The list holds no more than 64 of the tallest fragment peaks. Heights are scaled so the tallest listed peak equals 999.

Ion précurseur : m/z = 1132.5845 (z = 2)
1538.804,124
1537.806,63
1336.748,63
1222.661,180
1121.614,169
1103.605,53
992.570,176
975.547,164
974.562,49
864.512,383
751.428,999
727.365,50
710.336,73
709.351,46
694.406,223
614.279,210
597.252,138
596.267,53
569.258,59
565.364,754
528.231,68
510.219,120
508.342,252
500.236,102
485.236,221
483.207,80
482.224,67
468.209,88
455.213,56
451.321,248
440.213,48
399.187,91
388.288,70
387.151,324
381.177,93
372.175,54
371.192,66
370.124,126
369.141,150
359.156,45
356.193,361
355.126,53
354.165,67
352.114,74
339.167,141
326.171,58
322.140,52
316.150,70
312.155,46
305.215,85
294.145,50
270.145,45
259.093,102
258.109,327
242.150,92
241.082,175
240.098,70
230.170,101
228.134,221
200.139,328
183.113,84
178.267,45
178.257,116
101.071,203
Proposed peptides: {"NLQEEISDLTEQLGEGGK(+304.21)": "99%"}
Modifications: a TMTpro tag on K18; Chemical formula: C89[13C]7H159N23[15N]2O37; Calculated mass: 2263.1504 Da; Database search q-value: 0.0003; From protein: Myosin-6 (Myh6, Q02566); Protein positions: 1506-1523; Precursor neutral mass: 2263.154 Da
Identified fragments: {"y(5)": 751.428, "y(3)": 565.364, "y(6)": 864.512, "b(3)": 356.193, "a(2)": 200.139, "int. QE": 258.109, "int. QEE": 387.151, "y(2)": 508.342, "y(1)": 451.321, "y(4)": 694.406, "b(2)": 228.134, "b(4)": 485.236, "b(5)": 614.279, "imm(Q)": 101.071, "y(9)": 1222.661, "y(7)": 992.570, "int. EE-H2O": 241.082, "y(8)": 1121.614, "y(7)-NH3": 975.547, "int. QEE-H2O": 369.141, "b(3)-NH3": 339.167, "b(5)-NH3": 597.252, "int. LQEE": 500.236, "int. EE": 259.093, "int. LQ": 242.150, "b(4)-NH3": 468.209, "whole tag": 305.215, "b(6)-NH3": 710.336, "int. ISD": 316.150, "int. QE-H2O": 240.098, "int. EEI-H2O": 354.165, "int. LQE": 371.192, "y(12)": 1537.806, "int. EEI": 372.175, "b(5)-H2O": 596.267, "y(8)-H2O": 1103.605, "b(6)": 727.365, "y(7)-H2O": 974.562, "b(6)-H2O": 709.351, "int. TEQ": 359.156}

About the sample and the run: The sample was sourced from Mus musculus. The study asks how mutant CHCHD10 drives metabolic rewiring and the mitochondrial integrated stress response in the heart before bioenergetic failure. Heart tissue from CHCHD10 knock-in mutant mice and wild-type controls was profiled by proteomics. Recorded for this sample: material: heart. Enzyme: trypsin. Fragmentation: HCD; instrument: Orbitrap Fusion Lumos.